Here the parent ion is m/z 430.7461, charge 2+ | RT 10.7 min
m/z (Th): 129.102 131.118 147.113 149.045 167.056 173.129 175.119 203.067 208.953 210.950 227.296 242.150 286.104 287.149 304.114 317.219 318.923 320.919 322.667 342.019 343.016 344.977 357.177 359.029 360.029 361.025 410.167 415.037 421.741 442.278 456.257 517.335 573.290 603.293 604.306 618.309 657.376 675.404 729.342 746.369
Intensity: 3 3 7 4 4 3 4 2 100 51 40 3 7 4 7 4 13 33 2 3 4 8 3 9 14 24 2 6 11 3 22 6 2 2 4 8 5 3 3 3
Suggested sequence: QGSATVGLK
Est. probability: 90%
PTMs: none; Calculated monoisotopic mass: 859.4763 Da; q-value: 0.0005; From protein: Proteasome subunit alpha type-1 (PSMA1, P25786); Location: 31-39; Protein's organism: Homo sapiens; Neutral mass: 859.478 Da; Order not fixed by the main ion series: Q1-G2, S3-A4, T5-V6, G7-L8
What each peak is: 421.741 = parent-H2O²⁺, 147.113 = y1, 517.335 = y5, 317.219 = y3, 129.102 = y1-H2O, 675.404 = y7

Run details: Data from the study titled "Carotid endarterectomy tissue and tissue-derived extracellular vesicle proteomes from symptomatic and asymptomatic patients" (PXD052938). The analysed material came from Homo sapiens. The proteins were cleaved with trypsin. Recorded with HCD fragmentation (instrument: Orbitrap Exploris 480).